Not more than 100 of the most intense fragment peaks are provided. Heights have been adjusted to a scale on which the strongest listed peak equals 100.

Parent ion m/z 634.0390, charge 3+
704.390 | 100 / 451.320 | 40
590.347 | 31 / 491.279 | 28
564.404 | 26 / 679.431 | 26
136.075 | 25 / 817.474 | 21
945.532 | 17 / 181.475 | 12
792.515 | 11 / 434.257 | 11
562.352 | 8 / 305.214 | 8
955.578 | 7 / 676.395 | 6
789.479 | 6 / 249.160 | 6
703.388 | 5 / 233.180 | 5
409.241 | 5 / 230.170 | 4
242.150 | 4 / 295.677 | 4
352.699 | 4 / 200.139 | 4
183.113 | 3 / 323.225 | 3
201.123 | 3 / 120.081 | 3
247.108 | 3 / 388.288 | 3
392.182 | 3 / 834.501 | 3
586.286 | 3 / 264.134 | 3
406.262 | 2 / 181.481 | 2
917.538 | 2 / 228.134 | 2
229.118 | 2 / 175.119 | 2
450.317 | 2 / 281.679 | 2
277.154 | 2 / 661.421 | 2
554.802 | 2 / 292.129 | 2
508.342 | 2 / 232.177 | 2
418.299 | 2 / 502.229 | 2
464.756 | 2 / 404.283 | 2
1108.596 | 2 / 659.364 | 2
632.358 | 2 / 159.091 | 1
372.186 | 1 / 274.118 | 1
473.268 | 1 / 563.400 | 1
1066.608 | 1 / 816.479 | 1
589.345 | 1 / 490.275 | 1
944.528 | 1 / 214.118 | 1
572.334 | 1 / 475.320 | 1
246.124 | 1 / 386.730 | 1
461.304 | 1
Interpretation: [+304.2071]-EGVNIQYLDLK[+304.2071]
ID confidence: 99%
Not ruled out: n/a
Molecular formula: C74[13C]14H144N16[15N]4O25
Backbone bonds with an ion: 10 of 10
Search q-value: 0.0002
Observed mass: 1899.095 Da
Order not fixed by the main ion series: none
Annotation:
m/z 136.075: imm Y
m/z 200.139: internal NI-CO
m/z 201.123: internal LD-CO
m/z 214.118: internal VN
m/z 228.134: internal NI
m/z 229.118: internal LD
m/z 242.150: internal IQ
m/z 249.160: internal YL-CO
m/z 264.134: internal QY-CO
m/z 277.154: internal YL
m/z 292.129: internal QY
m/z 305.214: cleaved tag
m/z 392.182: internal YLD
m/z 406.262: a1
m/z 434.257: b1
m/z 451.320: y1
m/z 473.268: b2-H2O
m/z 491.279: b2
m/z 562.352: a3
m/z 564.404: y2
m/z 572.334: b3-H2O
m/z 590.347: b3
m/z 661.421: y3-H2O
m/z 676.395: a4
m/z 679.431: y3
m/z 704.390: b4
m/z 789.479: a5
m/z 792.515: y4
m/z 817.474: b5
m/z 917.538: a6
m/z 945.532: b6
m/z 955.578: y5
m/z 1066.608: y6-NH3
m/z 1108.596: b7

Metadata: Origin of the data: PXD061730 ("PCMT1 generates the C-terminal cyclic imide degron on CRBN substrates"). The study's record names Homo sapiens and Mus musculus. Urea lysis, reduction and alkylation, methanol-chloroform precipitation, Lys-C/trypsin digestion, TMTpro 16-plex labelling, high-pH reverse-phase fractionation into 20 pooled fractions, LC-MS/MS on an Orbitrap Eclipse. The sample: run type: fraction series; material: hippocampus; tmt channels: wild type and Crbn knockout mice (4 each); fraction: 10. The peptides come from proteins digested with trypsin. Precursors were fragmented using HCD; instrument: Orbitrap Eclipse.